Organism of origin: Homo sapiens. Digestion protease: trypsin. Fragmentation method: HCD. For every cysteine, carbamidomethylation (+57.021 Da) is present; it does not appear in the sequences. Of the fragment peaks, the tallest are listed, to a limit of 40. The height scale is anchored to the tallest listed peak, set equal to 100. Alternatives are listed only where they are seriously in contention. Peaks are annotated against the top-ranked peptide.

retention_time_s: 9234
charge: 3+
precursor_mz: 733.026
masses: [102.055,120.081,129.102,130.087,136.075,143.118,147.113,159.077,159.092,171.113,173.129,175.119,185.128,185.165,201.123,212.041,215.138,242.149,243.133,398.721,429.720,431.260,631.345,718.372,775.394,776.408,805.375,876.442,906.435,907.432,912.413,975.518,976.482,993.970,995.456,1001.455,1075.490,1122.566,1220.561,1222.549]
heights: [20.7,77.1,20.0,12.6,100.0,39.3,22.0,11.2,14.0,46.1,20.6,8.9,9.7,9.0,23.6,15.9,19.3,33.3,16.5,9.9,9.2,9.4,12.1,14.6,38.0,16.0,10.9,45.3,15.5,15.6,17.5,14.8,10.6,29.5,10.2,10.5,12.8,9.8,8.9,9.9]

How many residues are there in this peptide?
Residue count: 21.

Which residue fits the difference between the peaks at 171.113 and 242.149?
A gap of 71.036 fits alanine (A), residue mass 71.037.

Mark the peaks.
147.113 y1; 431.260 y4; 631.345 y6; 718.372 y7; 775.394 y8; 876.442 y9; 975.518 y10; 1122.566 y11; 171.113 b2; 242.149 b3; 1075.490 b10; 1222.549 b11; 129.102 y1-H2O; 130.087 y1-NH3; 429.720 y9-H2O²⁺; 143.118 a2; 159.077 TG internal; 173.129 VT-CO internal; 201.123 VT internal; 102.055 E immonium; 120.081 F immonium; 136.075 Y immonium

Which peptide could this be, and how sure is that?
AVAVDPTEEYFVTGSAEGNIK, 99%

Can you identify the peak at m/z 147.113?
mz=147.113; ion=y1; description=the last residue (K), charge 1+

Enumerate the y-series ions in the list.
y1, y4, y6, y7, y8, y9, y10 and y11.